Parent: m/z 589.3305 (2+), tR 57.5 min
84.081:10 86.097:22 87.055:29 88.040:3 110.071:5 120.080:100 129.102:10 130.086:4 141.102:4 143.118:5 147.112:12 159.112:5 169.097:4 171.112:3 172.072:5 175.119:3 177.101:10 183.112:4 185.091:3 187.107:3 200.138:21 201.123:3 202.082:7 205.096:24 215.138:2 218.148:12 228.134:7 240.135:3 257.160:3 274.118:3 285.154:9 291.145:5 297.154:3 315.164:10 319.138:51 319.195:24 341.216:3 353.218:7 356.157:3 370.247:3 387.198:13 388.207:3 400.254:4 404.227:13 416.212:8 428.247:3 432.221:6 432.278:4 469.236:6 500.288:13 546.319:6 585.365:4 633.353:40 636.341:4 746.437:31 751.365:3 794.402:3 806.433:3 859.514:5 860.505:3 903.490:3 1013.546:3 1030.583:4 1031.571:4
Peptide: FGNLISNITAK
Certainty: secure, 99%
Molecular formula: C53H88N14O16 | Theoretical neutral mass: 1176.6503 Da | Intensity explained: 80% | Bonds covered: 10 of 10 | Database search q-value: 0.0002 | From protein: Adenosyl-chloride synthase (NITMOv2_3319, A0A0K2GGF8) | Protein positions: 184-194 | Organism: Nitrospira moscoviensis | Residues whose order the peaks leave open: none
Fragment annotation: 120.08 [F immonium], 319.14 [b3], 633.35 [y6], 746.44 [y7], 87.06 [N immonium], 205.10 [b2], 319.20 [y3], 86.10 [L/I immonium], 200.14 [y2-H2O], 404.23 [a4], 218.15 [y2], 147.11 [y1], 129.10 [y1-H2O], 177.10 [a2], 84.08 [K-NH3 immonium], 315.16 [internal-ISN], 285.15 [internal-GNL], 416.21 [internal-SNIT], 202.08 [internal-SN], 228.13 [internal-NL], 546.32 [y5], 432.22 [b4], 291.15 [a3], 859.51 [y8], 172.07 [internal-GN], 1030.58 [y10], 432.28 [y4], 130.09 [y1-NH3], 297.15 [internal-ISN-H2O], 341.22 [internal-NLI], 428.25 [internal-NLIS], 201.12 [y2-NH3], 215.14 [internal-IT]

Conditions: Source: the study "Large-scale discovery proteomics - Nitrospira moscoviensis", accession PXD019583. Sampled organism(s): Nitrospira moscoviensis. Conditions of this sample: run type: fraction series; strain: M-1; genome: NZ_CP011801.1; material: cells; medium: NOB mineral salts medium with nitrite; setting: membrane bioreactor, steady state; extract: soluble protein fraction, high pH reversed-phase fractionated; fraction: high pH fraction 7. The proteins had been digested by trypsin. Acquired on Q Exactive.